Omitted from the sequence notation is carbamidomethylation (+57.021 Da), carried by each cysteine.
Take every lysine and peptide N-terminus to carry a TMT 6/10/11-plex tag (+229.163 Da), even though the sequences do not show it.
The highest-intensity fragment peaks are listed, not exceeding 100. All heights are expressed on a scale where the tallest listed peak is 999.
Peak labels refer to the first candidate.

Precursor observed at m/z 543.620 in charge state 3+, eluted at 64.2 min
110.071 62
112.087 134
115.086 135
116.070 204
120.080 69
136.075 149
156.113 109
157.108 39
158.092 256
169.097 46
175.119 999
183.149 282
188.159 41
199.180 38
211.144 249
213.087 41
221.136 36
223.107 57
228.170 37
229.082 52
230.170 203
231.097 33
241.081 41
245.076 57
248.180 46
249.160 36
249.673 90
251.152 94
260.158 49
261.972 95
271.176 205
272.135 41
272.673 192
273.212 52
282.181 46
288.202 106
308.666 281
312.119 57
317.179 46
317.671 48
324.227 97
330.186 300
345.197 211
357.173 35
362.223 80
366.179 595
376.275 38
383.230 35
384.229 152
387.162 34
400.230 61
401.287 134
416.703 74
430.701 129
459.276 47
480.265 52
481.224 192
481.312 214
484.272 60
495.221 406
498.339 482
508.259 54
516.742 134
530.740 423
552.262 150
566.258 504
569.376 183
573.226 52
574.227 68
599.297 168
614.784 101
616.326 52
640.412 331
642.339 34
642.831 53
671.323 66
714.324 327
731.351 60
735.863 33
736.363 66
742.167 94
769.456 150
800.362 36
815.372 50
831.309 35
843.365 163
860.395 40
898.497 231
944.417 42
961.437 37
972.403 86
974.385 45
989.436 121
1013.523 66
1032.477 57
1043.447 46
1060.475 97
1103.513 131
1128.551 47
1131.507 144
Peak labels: 175.119 is y1 +R; 288.202 is y2 +L; 401.287 is y3 +L; 498.339 is y4 +P; 249.673 is y4^2; 569.376 is y5 +A; 640.412 is y6 +A; 769.456 is y7 +E; 898.497 is y8 +E; 1013.523 is y9 +D; 1128.551 is y10 +D; 642.831 is y11^2 +R; 345.197 is b1 +D; 251.152 is b2^2 +R; 616.326 is b3 +D; 308.666 is b3^2; 731.351 is b4 +D; 366.179 is b4^2; 860.395 is b5 +E; 430.701 is b5^2; 989.436 is b6 +E; 495.221 is b6^2; 1060.475 is b7 +A; 530.740 is b7^2; 1131.507 is b8 +A; 566.258 is b8^2; 614.784 is b9^2 +P; 671.323 is b10^2 +L; 157.108 is y1-18; 158.092 is y1-17; 271.176 is y2-17; 481.312 is y4-17; 484.272 is b2-17; 599.297 is b3-17; 714.324 is b4-17; 357.173 is b4-18^2; 843.365 is b5-17; 972.403 is b6-17; 1043.447 is b7-17; 961.437 is a6; 1032.477 is a7; 1103.513 is a8; 169.097 is internal AP; 183.149 is internal PL-28; 211.144 is internal PL; 245.076 is internal DE; 272.135 is internal RD; 282.181 is internal APL; 324.227 is internal PLL; 387.162 is internal RDD; 112.087 is R-17 immonium; 230.170 is whole tag
Leading candidate: DRDDEEAAPLLR
Estimated confidence: 0.99
PTMs: only the fixed ones; Formula: C65[13C]4H114N19[15N]O25; Calculated monoisotopic mass: 1627.8369 Da; Bonds covered: 11 of 11; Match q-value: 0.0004; Source protein: H(+)/Cl(-) exchange transporter 7 (CLCN7, P51798); Protein positions: 14-25; Measured neutral mass: 1627.838 Da

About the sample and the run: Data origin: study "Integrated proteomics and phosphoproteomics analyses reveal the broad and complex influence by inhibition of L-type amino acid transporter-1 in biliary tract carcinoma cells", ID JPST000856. The biological source of the sample is Homo sapiens. Sample details: strain: KKU-100; material: biliary tract cancer cells; extract: whole proteome. Protease: trypsin. Note that the instrument was Q Exactive.